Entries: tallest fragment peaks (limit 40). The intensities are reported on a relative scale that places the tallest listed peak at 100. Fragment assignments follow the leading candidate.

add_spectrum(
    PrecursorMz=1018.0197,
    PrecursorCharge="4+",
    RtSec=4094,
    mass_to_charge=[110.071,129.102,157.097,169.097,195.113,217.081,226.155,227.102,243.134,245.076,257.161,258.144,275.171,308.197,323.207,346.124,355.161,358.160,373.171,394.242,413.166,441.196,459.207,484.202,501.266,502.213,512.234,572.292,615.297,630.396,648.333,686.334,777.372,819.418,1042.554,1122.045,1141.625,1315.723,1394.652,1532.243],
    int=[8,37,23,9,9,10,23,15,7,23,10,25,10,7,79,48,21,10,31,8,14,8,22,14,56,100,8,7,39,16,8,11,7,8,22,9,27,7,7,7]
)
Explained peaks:
129.102,a1
157.097,b1
169.097,internal AP
195.113,internal PP
217.081,internal TD
226.155,internal PK
227.102,internal PE
243.134,internal EL
245.076,internal DE
257.161,y2-H2O
258.144,b2
275.171,y2
308.197,internal PPL
323.207,internal PPK
346.124,internal TDE
355.161,b3-H2O
358.160,internal DEL
373.171,b3
394.242,internal APPK
413.166,internal PEGE
459.207,internal TDEL
484.202,b4-H2O
501.266,y4
502.213,b4
512.234,internal PEGEV
615.297,b5
630.396,internal PPKPPL
648.333,y5
686.334,b6
777.372,y6
1122.045,y19++
1315.723,b12
Top candidate: [+43.0058]-LTDELAPPKPPLPEGEVPPPRPPPPEEKDEEFPEQK 90%
PTMs: carbamylation on the N-terminus; Explained intensity: 88%; Backbone bonds with an ion: 12 of 35; Protein: Vinculin (VCL, P18206); Location: 854-889; Measured neutral mass: 4068.050 Da

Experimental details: The sample analysed here came from Homo sapiens. Recorded for this sample: clinical group: histologically normal; time: adult; material: rectum; extract: basic reversed-phase peptide fractionation; method: basic reversed-phase fractionation, LTQ Orbitrap Elite; fraction: 05. The proteins had been digested by trypsin. The spectra were recorded with HCD fragmentation.